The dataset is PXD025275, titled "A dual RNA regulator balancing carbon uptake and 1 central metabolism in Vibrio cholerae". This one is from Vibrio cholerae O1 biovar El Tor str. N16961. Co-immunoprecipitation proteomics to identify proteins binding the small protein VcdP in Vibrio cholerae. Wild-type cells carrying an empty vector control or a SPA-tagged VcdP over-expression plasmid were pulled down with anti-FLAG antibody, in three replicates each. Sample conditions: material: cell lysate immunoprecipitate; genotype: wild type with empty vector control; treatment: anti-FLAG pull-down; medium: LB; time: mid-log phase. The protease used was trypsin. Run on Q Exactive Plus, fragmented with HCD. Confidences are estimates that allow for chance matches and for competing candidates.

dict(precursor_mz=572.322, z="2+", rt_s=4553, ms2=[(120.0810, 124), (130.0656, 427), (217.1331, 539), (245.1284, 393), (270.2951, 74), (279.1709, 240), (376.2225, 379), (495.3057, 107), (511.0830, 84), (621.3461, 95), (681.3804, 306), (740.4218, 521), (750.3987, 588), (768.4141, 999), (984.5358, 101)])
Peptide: VRAPAWSPFL
Confidence in the match: probable
Mods: none | Molecular formula: C56H82N14O12 | Monoisotopic mass: 1142.6237 Da | Explained intensity: 84% | Bond coverage: 4 of 9 | Precursor neutral mass: 1142.629 Da | Order not fixed by the main ion series: V1-A5, F9-L10
Peak labels: b7 = 768.4141 | b7-18 = 750.3987 | internal PF-28 = 217.1331 | a7 = 740.4218 | internal PF = 245.1284 | y3 = 376.2225 | b6 = 681.3804 | y2 = 279.1709 | Imm-F = 120.0810 | b5 = 495.3057